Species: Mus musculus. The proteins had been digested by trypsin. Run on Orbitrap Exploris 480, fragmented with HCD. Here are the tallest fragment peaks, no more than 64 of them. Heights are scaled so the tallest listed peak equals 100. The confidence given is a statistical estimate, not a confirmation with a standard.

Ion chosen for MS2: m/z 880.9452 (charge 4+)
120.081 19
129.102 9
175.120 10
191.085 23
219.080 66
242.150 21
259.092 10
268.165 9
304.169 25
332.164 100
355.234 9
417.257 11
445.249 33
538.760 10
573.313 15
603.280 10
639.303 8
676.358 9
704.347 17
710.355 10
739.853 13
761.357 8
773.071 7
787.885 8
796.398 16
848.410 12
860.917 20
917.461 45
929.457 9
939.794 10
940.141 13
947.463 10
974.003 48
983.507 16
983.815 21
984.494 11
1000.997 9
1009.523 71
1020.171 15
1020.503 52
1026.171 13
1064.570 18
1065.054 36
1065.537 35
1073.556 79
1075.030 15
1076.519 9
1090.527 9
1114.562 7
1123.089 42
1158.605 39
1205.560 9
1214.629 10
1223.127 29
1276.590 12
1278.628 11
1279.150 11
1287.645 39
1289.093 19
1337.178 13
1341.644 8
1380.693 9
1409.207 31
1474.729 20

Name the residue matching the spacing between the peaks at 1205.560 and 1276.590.
The peaks are 71.030 apart, matching alanine (A) with residue mass 71.037.

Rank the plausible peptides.
M[+15.9949]ALIQMGSVEEAVQALIELHNHDLGENHHLR - 0.99

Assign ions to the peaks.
[(332.164, "b3"), (1073.556, "y18++"), (1009.523, "y17++"), (219.080, "b2"), (974.003, "y16++"), (917.461, "y15++"), (1123.089, "y19++"), (1158.605, "y20++"), (1287.645, "y22++"), (445.249, "b4"), (1409.207, "y25++"), (1223.127, "y21++"), (304.169, "a3"), (191.085, "a2"), (242.150, "int. IQ"), (860.917, "y14++"), (1474.729, "y26++"), (704.347, "b6"), (796.398, "y13++"), (573.313, "b5"), (1026.171, "y27+++"), (1337.178, "y23++"), (739.853, "y12++"), (848.410, "b8"), (1276.590, "b12"), (417.257, "a4"), (1279.150, "y22-NH3++"), (1278.628, "y22-H2O++"), (947.463, "b9"), (259.092, "int. EE"), (175.120, "y1"), (1090.527, "y9"), (1380.693, "y24++"), (268.165, "b3-CH4SO"), (355.234, "int. LIQ"), (1076.519, "b10"), (1205.560, "b11"), (676.358, "y5"), (1000.997, "y17-NH3++"), (929.457, "b9-H2O"), (787.885, "y13-NH3++"), (1341.644, "y11"), (1114.562, "y19-NH3++")]

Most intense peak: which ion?
You are looking at b3 at m/z 332.164, which corresponds to the first 3 residues (MAL), charge 1+.